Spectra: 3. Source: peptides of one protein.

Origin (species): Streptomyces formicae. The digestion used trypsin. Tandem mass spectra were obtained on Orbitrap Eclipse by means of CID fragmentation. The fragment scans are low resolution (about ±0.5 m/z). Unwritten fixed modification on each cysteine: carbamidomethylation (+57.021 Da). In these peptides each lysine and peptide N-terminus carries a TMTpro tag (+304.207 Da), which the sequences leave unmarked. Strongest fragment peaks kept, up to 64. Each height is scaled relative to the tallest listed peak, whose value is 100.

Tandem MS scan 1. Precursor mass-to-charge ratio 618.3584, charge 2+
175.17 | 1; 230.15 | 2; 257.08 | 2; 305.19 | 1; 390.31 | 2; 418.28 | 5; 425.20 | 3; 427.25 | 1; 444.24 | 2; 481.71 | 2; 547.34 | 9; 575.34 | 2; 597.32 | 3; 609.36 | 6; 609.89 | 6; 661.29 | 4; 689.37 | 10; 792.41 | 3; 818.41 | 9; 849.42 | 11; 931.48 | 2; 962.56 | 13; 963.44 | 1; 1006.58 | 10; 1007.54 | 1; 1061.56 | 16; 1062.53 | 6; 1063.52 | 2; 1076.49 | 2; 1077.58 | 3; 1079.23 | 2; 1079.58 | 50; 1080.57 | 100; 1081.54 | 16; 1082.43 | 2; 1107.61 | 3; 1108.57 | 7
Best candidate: LENMGLVR, secure
Assignments:
175.17 | 1 <y1>; 230.15 | 2 <none>; 257.08 | 2 <none>; 305.19 | 1 <none>; 390.31 | 2 <a1>; 418.28 | 5 <b1>; 425.20 | 3 <none>; 427.25 | 1 <none>; 444.24 | 2 <none>; 481.71 | 2 <none>; 547.34 | 9 <b2>; 575.34 | 2 <none>; 597.32 | 3 <none>; 609.36 | 6 <parent-H2O++>; 609.89 | 6 <none>; 661.29 | 4 <b3>; 689.37 | 10 <y6>; 792.41 | 3 <b4>; 818.41 | 9 <y7>; 849.42 | 11 <b5>; 931.48 | 2 <none>; 962.56 | 13 <b6>; 963.44 | 1 <b6 isotope>; 1006.58 | 10 <none>; 1007.54 | 1 <none>; 1061.56 | 16 <b7>; 1062.53 | 6 <b7 isotope>; 1063.52 | 2 <none>; 1076.49 | 2 <none>; 1077.58 | 3 <none>; 1079.23 | 2 <none>; 1079.58 | 50 <none>; 1080.57 | 100 <none>; 1081.54 | 16 <none>; 1082.43 | 2 <none>; 1107.61 | 3 <none>; 1108.57 | 7 <none>

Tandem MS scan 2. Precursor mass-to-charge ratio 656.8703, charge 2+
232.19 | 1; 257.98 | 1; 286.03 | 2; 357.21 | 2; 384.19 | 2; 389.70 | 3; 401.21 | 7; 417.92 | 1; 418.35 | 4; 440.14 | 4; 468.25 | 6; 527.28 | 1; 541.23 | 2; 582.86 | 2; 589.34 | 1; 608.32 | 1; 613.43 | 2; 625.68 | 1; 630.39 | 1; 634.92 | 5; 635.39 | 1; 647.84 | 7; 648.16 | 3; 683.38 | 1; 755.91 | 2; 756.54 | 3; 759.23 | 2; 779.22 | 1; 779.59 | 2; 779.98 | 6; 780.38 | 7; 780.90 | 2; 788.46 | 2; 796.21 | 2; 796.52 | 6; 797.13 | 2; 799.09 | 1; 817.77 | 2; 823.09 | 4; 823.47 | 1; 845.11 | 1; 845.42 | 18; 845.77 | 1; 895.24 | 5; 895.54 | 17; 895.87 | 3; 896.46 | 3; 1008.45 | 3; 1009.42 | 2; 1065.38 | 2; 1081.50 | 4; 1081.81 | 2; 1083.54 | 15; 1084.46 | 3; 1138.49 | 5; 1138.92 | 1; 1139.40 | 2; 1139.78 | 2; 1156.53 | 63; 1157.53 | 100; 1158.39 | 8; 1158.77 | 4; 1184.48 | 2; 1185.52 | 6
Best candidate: YGGTLVWGR, secure
Assignments:
232.19 | 1 <none>; 257.98 | 1 <none>; 286.03 | 2 <none>; 357.21 | 2 <none>; 384.19 | 2 <none>; 389.70 | 3 <none>; 401.21 | 7 <y3-NH3>; 417.92 | 1 <none>; 418.35 | 4 <y3>; 440.14 | 4 <a1>; 468.25 | 6 <b1>; 527.28 | 1 <none>; 541.23 | 2 <none>; 582.86 | 2 <none>; 589.34 | 1 <none>; 608.32 | 1 <none>; 613.43 | 2 <none>; 625.68 | 1 <none>; 630.39 | 1 <none>; 634.92 | 5 <none>; 635.39 | 1 <none>; 647.84 | 7 <parent-H2O++>; 648.16 | 3 <none>; 683.38 | 1 <none>; 755.91 | 2 <none>; 756.54 | 3 <none>; 759.23 | 2 <none>; 779.22 | 1 <none>; 779.59 | 2 <none>; 779.98 | 6 <none>; 780.38 | 7 <none>; 780.90 | 2 <none>; 788.46 | 2 <none>; 796.21 | 2 <none>; 796.52 | 6 <b5>; 797.13 | 2 <none>; 799.09 | 1 <none>; 817.77 | 2 <none>; 823.09 | 4 <none>; 823.47 | 1 <none>; 845.11 | 1 <none>; 845.42 | 18 <y8>; 845.77 | 1 <none>; 895.24 | 5 <none>; 895.54 | 17 <b6>; 895.87 | 3 <none>; 896.46 | 3 <none>; 1008.45 | 3 <none>; 1009.42 | 2 <none>; 1065.38 | 2 <none>; 1081.50 | 4 <b7>; 1081.81 | 2 <none>; 1083.54 | 15 <none>; 1084.46 | 3 <none>; 1138.49 | 5 <b8>; 1138.92 | 1 <none>; 1139.40 | 2 <none>; 1139.78 | 2 <none>; 1156.53 | 63 <none>; 1157.53 | 100 <none>; 1158.39 | 8 <none>; 1158.77 | 4 <none>; 1184.48 | 2 <none>; 1185.52 | 6 <none>

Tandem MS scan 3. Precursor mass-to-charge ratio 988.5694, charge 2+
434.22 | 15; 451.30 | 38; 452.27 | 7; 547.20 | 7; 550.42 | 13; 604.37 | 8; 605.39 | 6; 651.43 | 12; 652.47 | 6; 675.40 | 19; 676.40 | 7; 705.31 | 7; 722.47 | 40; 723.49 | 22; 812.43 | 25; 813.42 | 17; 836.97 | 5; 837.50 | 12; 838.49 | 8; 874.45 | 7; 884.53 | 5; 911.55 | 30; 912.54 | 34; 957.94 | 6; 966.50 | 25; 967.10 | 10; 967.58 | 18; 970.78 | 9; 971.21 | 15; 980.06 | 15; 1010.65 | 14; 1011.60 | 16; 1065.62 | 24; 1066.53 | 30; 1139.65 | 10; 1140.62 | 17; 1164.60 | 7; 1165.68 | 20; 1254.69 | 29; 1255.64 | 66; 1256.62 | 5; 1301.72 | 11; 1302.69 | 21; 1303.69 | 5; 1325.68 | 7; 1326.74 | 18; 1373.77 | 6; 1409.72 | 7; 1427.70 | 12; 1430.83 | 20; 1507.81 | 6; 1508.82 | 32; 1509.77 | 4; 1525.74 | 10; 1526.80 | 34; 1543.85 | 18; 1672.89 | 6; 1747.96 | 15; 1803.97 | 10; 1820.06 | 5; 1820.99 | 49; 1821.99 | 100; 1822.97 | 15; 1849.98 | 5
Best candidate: ELGAHVVEDATVK, secure
Assignments:
434.22 | 15 <b1>; 451.30 | 38 <y1>; 452.27 | 7 <y1 isotope>; 547.20 | 7 <b2>; 550.42 | 13 <y2>; 604.37 | 8 <b3>; 605.39 | 6 <none>; 651.43 | 12 <y3>; 652.47 | 6 <y3 isotope>; 675.40 | 19 <b4>; 676.40 | 7 <b4 isotope>; 705.31 | 7 <none>; 722.47 | 40 <y4>; 723.49 | 22 <y4 isotope>; 812.43 | 25 <b5>; 813.42 | 17 <none>; 836.97 | 5 <none>; 837.50 | 12 <y5>; 838.49 | 8 <y5 isotope>; 874.45 | 7 <none>; 884.53 | 5 <none>; 911.55 | 30 <b6>; 912.54 | 34 <none>; 957.94 | 6 <none>; 966.50 | 25 <y6>; 967.10 | 10 <none>; 967.58 | 18 <none>; 970.78 | 9 <none>; 971.21 | 15 <none>; 980.06 | 15 <none>; 1010.65 | 14 <b7>; 1011.60 | 16 <none>; 1065.62 | 24 <y7>; 1066.53 | 30 <none>; 1139.65 | 10 <b8>; 1140.62 | 17 <none>; 1164.60 | 7 <y8>; 1165.68 | 20 <none>; 1254.69 | 29 <b9>; 1255.64 | 66 <none>; 1256.62 | 5 <none>; 1301.72 | 11 <y9>; 1302.69 | 21 <none>; 1303.69 | 5 <none>; 1325.68 | 7 <b10>; 1326.74 | 18 <none>; 1373.77 | 6 <none>; 1409.72 | 7 <b11-NH3>; 1427.70 | 12 <none>; 1430.83 | 20 <none>; 1507.81 | 6 <b12-H2O>; 1508.82 | 32 <none>; 1509.77 | 4 <none>; 1525.74 | 10 <b12>; 1526.80 | 34 <none>; 1543.85 | 18 <none>; 1672.89 | 6 <none>; 1747.96 | 15 <none>; 1803.97 | 10 <none>; 1820.06 | 5 <none>; 1820.99 | 49 <none>; 1821.99 | 100 <none>; 1822.97 | 15 <none>; 1849.98 | 5 <none>

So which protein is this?
FAD-binding protein (KY5_6674, A0A291QJE3).

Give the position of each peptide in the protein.
LENMGLVR (67-74), YGGTLVWGR (76-84), ELGAHVVEDATVK (120-132).

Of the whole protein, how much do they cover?
The sequence coverage is 30 of 430 residues, equal to 7%.